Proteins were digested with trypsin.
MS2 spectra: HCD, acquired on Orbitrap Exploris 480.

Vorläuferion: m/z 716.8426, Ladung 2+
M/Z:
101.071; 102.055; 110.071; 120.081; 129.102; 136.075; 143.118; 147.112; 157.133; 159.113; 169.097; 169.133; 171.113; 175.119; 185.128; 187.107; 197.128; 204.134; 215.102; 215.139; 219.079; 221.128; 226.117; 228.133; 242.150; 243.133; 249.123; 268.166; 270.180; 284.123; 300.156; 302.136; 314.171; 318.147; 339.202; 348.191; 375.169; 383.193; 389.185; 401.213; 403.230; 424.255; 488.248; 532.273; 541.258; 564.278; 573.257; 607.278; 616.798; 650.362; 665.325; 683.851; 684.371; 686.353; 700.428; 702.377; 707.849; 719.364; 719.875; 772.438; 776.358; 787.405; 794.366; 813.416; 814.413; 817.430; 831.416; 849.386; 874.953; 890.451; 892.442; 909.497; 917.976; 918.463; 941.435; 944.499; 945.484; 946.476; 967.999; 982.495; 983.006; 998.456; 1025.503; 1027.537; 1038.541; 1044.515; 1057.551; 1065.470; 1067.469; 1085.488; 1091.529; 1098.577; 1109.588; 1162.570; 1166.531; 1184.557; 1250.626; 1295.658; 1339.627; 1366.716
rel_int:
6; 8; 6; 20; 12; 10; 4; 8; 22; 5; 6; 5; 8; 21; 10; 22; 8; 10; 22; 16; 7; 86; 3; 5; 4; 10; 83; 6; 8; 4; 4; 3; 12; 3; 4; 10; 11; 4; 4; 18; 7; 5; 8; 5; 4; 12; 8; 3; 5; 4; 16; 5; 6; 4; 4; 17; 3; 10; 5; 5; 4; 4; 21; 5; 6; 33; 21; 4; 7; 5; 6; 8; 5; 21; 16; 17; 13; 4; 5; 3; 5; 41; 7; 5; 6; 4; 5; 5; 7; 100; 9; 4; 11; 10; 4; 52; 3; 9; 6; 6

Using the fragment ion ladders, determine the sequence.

With a charge of 2+, the precursor at m/z 716.8426 amounts to 1431.671 Da as a neutral molecule.

In the y series, reading runs from the C-terminus and begins at water plus a proton (19.018):
y1 175.119: +156.101 = R
y3 401.213: +226.094 = a gap that could be E + P
y4 564.278: +163.065 = Y
y5 665.325: +101.047 = T
y6 794.366: +129.041 = E
y7 941.435: +147.069 = F
y8 998.456: +57.021 = G
y9 1085.488: +87.032 = S
y10 1184.557: +99.069 = V
Whole peptide (MH+) minus the last y ion: 248.12 = a gap that could be F + T

b ladder as read from the N-terminus, with a proton (1.007) as the base:
b2 249.123: +248.116 = a gap that could be F + T
b3 348.191: +99.068 = V

Combined: [248.116 Da]VSGFETY[226.094 Da]R. These steps give only the mass of each gap.

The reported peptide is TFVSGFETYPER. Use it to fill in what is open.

248.116 = TF (calculated 248.116)
226.094 = PE (calculated 226.095)
Calculated mass 1431.667 Da; observed 1431.671 Da.

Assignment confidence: 99%
Ion assignments:
Imm-E: 102.055
Imm-F: 120.081
Imm-Y: 136.075
int. VS-CO: 159.113
int. VS-H2O: 169.097
y1: 175.119
int. VS: 187.107
a2: 221.128
b2: 249.123
b3: 348.191
y3: 401.213
y4: 564.278
y5: 665.325
y6-H2O: 776.358
y6: 794.366
y7: 941.435
y8: 998.456
y9-H2O: 1067.469
y9: 1085.488
y10: 1184.557
Further peaks fit a co-eluting peptide: IGVAM(ox)IEGLEAQGK (2+), giving y1 147.112, b2 171.113, y2 204.134, b3 270.180, y4 403.230, y5 532.273, y7 702.377, b8 787.405, y8 831.416, y9 944.499, y11 1162.570